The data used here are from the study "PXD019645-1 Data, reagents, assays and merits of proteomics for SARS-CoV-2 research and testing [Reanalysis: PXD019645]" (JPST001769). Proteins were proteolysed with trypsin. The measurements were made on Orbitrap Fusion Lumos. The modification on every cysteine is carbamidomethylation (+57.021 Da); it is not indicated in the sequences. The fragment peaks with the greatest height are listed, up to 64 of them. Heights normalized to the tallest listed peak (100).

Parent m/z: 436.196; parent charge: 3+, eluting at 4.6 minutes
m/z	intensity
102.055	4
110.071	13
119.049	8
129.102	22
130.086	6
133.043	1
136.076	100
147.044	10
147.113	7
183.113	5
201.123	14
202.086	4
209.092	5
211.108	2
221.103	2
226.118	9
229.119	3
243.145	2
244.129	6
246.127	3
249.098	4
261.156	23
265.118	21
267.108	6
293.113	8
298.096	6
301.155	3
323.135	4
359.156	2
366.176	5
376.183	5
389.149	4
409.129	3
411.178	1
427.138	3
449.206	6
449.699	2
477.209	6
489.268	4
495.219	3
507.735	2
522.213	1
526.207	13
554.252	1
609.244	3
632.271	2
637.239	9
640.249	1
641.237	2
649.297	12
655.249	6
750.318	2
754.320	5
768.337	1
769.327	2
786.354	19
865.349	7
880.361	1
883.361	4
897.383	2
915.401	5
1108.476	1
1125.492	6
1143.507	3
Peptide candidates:
* YEVEHCLDNK	very strong, 99%
Formula: C55H83N15O20S
Theoretical neutral mass: 1305.5660 Da
Share of listed intensity explained: 75%
Observed mass: 1305.566 Da
Order taken from the database: none
Fragment ions: 102.055 is imm. E, 110.071 is imm. H, 129.102 is y1-H2O, 130.086 is y1-NH3, 133.043 is imm. C(cam), 136.076 is imm. Y, 147.113 is y1, 201.123 is int. EV-CO, 211.108 is int. EV-H2O, 229.119 is int. EV, 243.145 is y2-H2O, 244.129 is y2-NH3, 249.098 is int. EH-H2O, 261.156 is y2, 265.118 is a2, 267.108 is int. EH, 293.113 is b2, 298.096 is int. HC, 359.156 is y3-NH3, 366.176 is int. VEH, 376.183 is y3, 389.149 is int. CLD, 409.129 is int. EHC-H2O, 411.178 is int. HCL, 427.138 is int. EHC, 489.268 is y4, 495.219 is int. EVEH, 507.735 is y8++, 526.207 is int. VEHC, 632.271 is y5-NH3, 649.297 is y5, 768.337 is y6-H2O, 769.327 is y6-NH3, 786.354 is y6, 897.383 is y7-H2O, 915.401 is y7, 1125.492 is y9-H2O, 1143.507 is y9